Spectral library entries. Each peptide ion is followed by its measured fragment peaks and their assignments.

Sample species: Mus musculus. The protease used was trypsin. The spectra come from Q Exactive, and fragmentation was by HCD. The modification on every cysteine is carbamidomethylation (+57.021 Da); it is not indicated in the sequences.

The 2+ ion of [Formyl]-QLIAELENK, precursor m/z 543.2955
816.443 9.4 = y7
703.360 47.5 = y6
671.447 5.5
632.327 8.5 = y5
610.743 5.8
565.301 6.7 = b5-H2O
503.282 10.6 = y4
485.310 10.0
443.215 7.2 = int AELE
383.228 8.0 = b3
372.187 10.0 = y3-H2O
314.170 27.5 = int IAE
270.145 100.0 = b2
261.156 63.0 = y2
252.134 20.3 = b2-H2O
244.128 10.1 = y2-NH3
243.132 7.1 = int EL
242.150 45.7 = a2
235.106 5.9
233.162 5.4
229.117 4.5
227.898 7.4
226.119 21.5
225.123 8.2 = int EL-H2O
215.139 5.9 = int EL-CO
212.103 7.1
201.123 7.8
201.087 12.4 = int AE
199.180 8.8
187.183 4.4
185.129 7.9 = int IA
175.119 9.0
173.092 4.8 = int AE-CO
169.133 6.1
159.092 6.5
157.133 6.8 = int IA-CO
157.061 12.1 = b1
P(correct): 0.90

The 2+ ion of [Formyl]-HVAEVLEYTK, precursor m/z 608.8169
952.496 10.4 = y8
823.617 2.5
806.392 3.6
789.378 2.6
788.388 5.7 = b7-H2O
651.339 2.6
564.279 11.1 = b5
540.264 8.6 = y4
518.261 2.5
499.699 2.4
465.209 12.6 = b4
437.217 4.3 = a4
411.224 12.5 = y3
390.221 2.6
336.166 10.1 = b3
304.162 4.4
300.156 11.8 = int VAE
297.154 3.3
265.130 32.9 = b2
258.144 3.0
248.160 15.9 = y2
243.134 4.0 = int LE
240.135 3.4
237.135 22.4 = a2
230.149 2.9 = y2-H2O
229.119 4.4 = int EV
221.127 2.8
216.099 2.8
213.160 3.1 = int VL
212.103 2.8
209.139 5.1
202.083 3.9
201.123 15.2 = int EV-CO
201.086 2.4 = int AE
187.144 3.7
187.108 3.3
185.165 5.1 = int VL-CO
178.054 3.1
175.119 14.0
173.128 4.1
171.113 3.5 = int VA
170.060 3.3
169.096 2.5
166.061 100.0 = b1
159.113 5.1
159.092 13.4
157.135 2.1
P(correct): 0.90